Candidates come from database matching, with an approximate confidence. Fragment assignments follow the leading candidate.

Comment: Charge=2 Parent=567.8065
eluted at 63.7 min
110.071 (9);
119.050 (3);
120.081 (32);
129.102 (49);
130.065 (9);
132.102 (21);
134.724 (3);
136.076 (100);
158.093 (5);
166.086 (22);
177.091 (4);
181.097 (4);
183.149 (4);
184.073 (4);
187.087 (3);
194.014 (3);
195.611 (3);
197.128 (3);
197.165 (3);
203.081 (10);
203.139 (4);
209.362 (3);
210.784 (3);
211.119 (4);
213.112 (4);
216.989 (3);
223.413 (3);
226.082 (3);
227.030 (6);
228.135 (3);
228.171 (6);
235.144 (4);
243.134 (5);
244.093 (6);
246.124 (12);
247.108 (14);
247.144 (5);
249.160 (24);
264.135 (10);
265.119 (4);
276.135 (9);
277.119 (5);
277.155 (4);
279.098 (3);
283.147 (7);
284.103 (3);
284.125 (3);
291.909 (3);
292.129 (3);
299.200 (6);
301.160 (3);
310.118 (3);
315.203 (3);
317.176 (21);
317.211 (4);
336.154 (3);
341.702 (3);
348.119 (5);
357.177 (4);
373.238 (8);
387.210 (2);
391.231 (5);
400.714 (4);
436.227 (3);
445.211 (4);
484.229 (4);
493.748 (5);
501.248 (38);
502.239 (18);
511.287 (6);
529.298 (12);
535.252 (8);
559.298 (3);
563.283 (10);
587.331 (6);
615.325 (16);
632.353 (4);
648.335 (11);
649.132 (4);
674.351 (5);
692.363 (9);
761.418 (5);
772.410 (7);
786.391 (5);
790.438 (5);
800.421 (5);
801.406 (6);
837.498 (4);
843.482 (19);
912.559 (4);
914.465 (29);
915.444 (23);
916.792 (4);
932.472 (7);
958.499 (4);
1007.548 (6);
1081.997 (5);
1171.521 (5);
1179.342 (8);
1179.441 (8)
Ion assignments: y(1) = 132.10 | y(2) = 203.14 | y(7) = 843.48 | b(2) = 292.13 | b(5) = 632.35 | b(7) = 932.47 | b(4)-NH3 = 502.24 | b(5)-NH3 = 615.33 | b(6)-H2O = 800.42 | b(6)-NH3 = 801.41 | b(6)-H2O++ = 400.71 | b(7)-H2O = 914.47 | b(7)-NH3 = 915.44 | b(8)-NH3++ = 493.75 | a(2) = 264.14 | p-NH3++ = 559.30 | immonium Y = 136.08
Putative peptide: QYARIWNAL
ID confidence: 99%
Modified residues: none
Calculated mass: 1133.5982 Da
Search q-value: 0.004
Observed mass: 1133.598 Da
Stretches of unproven order: Q1-Y2, A3-I5, W6-N7

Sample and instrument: The sample comes from Homo sapiens. Conditions of this sample: material: lung tumor tissue; clinical group: non-small cell lung carcinoma; extract: MHC class I immunoprecipitation (W6/32), eluted peptides. Keep in mind that nobody digested this sample with a protease before measuring it. The instrument in this experiment was orbitrap.